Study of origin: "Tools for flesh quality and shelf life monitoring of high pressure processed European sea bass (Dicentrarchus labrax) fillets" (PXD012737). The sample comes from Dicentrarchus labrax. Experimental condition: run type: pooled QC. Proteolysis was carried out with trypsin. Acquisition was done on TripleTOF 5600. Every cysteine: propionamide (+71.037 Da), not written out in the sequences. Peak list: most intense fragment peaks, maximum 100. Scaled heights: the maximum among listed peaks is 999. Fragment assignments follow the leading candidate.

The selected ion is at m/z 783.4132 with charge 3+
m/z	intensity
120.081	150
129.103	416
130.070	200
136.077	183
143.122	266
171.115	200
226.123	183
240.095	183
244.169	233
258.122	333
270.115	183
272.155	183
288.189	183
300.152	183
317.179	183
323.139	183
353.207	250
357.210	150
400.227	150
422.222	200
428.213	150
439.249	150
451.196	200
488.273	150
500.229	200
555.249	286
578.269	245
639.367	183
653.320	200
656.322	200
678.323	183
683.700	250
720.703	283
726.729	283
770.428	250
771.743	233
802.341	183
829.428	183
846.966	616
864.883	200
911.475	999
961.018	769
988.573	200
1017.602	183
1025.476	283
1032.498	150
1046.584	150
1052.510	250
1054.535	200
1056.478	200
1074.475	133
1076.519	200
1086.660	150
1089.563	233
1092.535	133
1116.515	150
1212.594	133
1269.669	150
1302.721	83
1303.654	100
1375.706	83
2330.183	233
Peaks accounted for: {"1086.660": "y8", "846.966": "y13^2", "911.475": "y14^2 +E", "961.018": "y15^2 +V", "683.700": "y16^3 +Q", "1089.563": "y17^2 +E", "171.115": "b2 +GL", "300.152": "b3 +E", "428.213": "b4 +Q", "656.322": "b6 +VE", "1116.515": "b10-17", "272.155": "a3", "136.077": "immonium Y"}
Suggested sequence: GLEQVEKGYEEWLLTEIRR, 0.90
Molecular formula: C105H166N28O33; Calculated mass: 2347.2172 Da; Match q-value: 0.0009; Precursor neutral mass: 2347.218 Da; Order not shown by the fragments: G1-L2, K7-E11, W12-R19